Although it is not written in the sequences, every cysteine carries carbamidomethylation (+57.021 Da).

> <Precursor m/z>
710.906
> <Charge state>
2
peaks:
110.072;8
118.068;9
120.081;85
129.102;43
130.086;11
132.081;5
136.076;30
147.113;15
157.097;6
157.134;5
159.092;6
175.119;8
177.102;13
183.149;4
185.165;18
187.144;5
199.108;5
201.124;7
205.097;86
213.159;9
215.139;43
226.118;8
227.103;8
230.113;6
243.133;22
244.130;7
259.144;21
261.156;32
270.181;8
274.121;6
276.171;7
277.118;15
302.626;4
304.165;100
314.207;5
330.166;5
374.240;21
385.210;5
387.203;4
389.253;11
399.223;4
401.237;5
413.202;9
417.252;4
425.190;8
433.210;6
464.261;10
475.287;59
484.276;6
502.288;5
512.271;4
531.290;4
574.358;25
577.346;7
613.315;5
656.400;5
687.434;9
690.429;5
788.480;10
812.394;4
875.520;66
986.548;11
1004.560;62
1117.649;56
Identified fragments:
120.081	imm F
129.102	y_1-H2O
130.086	y_1-NH3
147.113	y_1
157.097	internal GV
177.102	a_2
185.165	internal VL-CO
187.144	internal TL-CO
201.124	internal VT
205.097	b_2
213.159	internal VL
215.139	internal TL
243.133	internal LE
244.130	y_2-NH3
261.156	y_2
270.181	internal GVL
276.171	a_3
304.165	b_3
314.207	internal TLV
330.166	internal LES
374.240	y_3
389.253	a_4
399.223	internal GVLE
401.237	internal STLV
417.252	b_4
475.287	y_4
574.358	y_5
687.434	y_6
788.480	y_7
875.520	y_8
986.548	y_9-H2O
1004.560	y_9
1117.649	y_10
Sequence: FGVLESTLVTLNK (99%)
Molecular formula: C65H109N15O20
Calculated monoisotopic mass: 1419.7973 Da
Matched intensity: 79%
Cleavages seen: 11 of 12
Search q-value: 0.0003
Protein: LysM domain-containing protein (BRADI_1g76177v3, I1HA28)
Precursor neutral mass: 1419.797 Da

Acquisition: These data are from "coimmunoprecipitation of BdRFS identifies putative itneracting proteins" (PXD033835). The sample was sourced from Brachypodium distachyon. Experimental condition: material: leaf; health: healthy; extract: co-immunoprecipitation eluate, in-gel trypsin digest. Cleaved with trypsin. Acquired on Q Exactive HF. Where isotope peaks gave a fragment's charge, it was converted to its singly charged m/z.